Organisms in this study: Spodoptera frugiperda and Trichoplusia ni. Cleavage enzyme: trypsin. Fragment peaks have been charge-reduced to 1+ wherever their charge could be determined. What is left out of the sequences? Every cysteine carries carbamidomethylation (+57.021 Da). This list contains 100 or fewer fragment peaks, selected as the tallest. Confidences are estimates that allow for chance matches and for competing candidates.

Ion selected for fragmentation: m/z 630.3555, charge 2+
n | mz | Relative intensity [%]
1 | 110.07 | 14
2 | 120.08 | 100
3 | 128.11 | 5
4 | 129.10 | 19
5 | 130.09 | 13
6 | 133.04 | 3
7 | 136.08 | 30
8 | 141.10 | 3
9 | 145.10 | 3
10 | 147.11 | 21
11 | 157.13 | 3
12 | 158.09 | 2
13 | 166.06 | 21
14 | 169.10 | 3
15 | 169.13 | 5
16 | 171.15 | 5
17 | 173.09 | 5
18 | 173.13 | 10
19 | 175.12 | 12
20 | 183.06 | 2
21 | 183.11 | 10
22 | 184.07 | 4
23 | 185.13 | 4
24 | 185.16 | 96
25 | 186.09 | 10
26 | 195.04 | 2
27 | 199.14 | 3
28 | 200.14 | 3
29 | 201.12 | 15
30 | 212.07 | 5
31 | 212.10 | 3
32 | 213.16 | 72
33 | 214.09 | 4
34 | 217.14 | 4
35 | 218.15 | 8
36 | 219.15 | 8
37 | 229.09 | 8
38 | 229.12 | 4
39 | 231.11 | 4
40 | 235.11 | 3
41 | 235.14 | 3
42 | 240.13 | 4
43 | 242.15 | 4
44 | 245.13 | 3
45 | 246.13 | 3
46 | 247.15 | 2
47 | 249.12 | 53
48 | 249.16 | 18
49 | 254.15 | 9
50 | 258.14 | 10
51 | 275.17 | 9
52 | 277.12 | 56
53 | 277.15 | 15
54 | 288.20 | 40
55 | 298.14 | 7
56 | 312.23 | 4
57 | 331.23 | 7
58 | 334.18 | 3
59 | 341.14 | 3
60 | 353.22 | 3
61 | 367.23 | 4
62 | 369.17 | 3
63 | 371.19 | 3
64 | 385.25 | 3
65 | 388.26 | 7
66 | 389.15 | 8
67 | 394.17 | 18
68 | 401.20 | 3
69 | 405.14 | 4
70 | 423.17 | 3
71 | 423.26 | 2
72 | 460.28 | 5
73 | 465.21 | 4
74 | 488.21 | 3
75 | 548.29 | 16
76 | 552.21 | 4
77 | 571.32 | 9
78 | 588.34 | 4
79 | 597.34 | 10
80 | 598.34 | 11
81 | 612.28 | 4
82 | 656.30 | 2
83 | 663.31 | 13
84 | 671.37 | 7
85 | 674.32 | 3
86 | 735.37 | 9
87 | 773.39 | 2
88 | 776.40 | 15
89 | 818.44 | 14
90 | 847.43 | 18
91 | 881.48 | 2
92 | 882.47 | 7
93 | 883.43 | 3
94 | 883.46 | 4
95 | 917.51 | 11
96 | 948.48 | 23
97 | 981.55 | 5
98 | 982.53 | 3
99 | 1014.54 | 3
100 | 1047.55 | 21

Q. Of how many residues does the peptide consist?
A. Length: 11 residues.

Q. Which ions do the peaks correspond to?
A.
  147.11 y1 +K
  275.17 y2 +Q
  388.26 y3 +L
  548.29 y4 +C
  663.31 y5 +D
  776.40 y6 +L
  847.43 y7 +A
  948.48 y8 +T
  1047.55 y9 +V
  213.16 b2 +IV
  312.23 b3 +V
  129.10 y1-18
  130.09 y1-17
  258.14 y2-17
  185.16 a2
  385.25 internal-VTAL
  389.15 internal-LDC
  401.20 internal-TALD
  133.04 imm C(cam)

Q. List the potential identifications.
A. IVVTALDCLQK
ID confidence: 0.99